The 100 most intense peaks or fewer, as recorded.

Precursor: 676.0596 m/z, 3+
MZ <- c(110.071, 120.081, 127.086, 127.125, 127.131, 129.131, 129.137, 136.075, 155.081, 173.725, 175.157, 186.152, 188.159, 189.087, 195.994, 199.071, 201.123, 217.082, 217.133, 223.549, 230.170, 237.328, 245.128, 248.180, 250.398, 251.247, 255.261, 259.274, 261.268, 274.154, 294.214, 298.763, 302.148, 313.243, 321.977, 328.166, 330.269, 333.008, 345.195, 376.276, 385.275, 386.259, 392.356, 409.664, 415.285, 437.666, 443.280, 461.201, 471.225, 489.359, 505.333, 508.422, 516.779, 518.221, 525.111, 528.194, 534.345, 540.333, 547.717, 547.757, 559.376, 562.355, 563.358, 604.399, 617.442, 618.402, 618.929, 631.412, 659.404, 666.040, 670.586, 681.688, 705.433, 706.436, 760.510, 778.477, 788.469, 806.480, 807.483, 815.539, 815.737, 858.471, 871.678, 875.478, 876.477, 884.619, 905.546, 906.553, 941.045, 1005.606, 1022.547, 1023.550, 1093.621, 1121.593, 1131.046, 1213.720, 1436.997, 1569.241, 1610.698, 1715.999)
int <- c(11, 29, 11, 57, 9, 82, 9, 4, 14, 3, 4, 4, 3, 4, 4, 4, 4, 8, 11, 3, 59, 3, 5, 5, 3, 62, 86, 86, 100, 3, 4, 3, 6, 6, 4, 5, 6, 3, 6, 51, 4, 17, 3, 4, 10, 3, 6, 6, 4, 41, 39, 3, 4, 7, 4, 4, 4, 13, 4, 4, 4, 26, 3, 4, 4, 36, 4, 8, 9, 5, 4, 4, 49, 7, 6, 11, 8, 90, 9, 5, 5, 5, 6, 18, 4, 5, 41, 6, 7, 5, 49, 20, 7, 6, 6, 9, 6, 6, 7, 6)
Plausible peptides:
* FK[TMT6plex]GPFTDVVTSELK[TMT6plex]	0.99
PTMs: a TMT 6/10/11-plex tag on K2 and a TMT 6/10/11-plex tag on K14
Share of listed intensity explained: 51%
Observed mass: 2025.157 Da
Ions assigned: 120.081 imm F, 127.125 reporter ion, 127.131 reporter ion, 129.131 reporter ion, 129.137 reporter ion, 230.170 whole tag, 302.148 GPF internal, 376.276 y1, 461.201 PFTD internal, 489.359 y2, 505.333 b2, 562.355 b3, 563.358 b3 M+1, 618.402 y3, 631.412 a4, 659.404 b4, 705.433 y4, 706.436 y4 M+1, 778.477 a5, 788.469 b5-18, 806.480 b5, 807.483 b5 M+1, 905.546 y6, 906.553 y6 M+1, 1022.547 b7, 1023.550 b7 M+1

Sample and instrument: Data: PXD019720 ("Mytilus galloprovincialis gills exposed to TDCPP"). Organism(s): Mytilus galloprovincialis. Sample details: run type: fraction series; material: gills; mixed conditions: control, solvent control (acetone) and TDCPP 10 µg/L at 7 and 28 days; extract: high pH reversed-phase peptide fraction; fraction: fraction 6. The proteins were cleaved with trypsin. Mass spectrometer: LTQ Orbitrap Elite.